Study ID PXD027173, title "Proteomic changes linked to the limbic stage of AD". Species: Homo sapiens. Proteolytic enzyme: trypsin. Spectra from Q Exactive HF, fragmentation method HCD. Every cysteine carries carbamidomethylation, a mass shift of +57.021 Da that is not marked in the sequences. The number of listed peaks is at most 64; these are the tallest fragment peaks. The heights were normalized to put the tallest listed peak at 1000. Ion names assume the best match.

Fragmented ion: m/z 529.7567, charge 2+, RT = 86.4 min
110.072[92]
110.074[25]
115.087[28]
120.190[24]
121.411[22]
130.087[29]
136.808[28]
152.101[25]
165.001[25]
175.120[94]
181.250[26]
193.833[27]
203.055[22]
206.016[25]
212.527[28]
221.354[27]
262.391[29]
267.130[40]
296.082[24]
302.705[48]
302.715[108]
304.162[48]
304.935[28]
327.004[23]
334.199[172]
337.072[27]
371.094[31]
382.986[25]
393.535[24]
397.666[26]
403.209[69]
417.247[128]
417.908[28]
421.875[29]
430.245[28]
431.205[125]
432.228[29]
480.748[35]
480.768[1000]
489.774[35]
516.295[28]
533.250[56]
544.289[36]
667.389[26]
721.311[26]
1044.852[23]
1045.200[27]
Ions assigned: {"110.072": "imm H", "175.120": "y1", "304.162": "y2", "334.199": "y5^2", "417.247": "y3", "431.205": "b4-H3PO4", "480.768": "prec-H3PO4^2", "544.289": "b5-H3PO4", "667.389": "y5"}
Best hit: (-17.03)-QS(+79.97)IHILER
Estimated probability: 0.98
Mods: cyclisation to pyroglutamate on the N-terminus and phosphorylation on S2 | Mass error: +2.9 ppm | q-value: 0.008 | Organism: Homo sapiens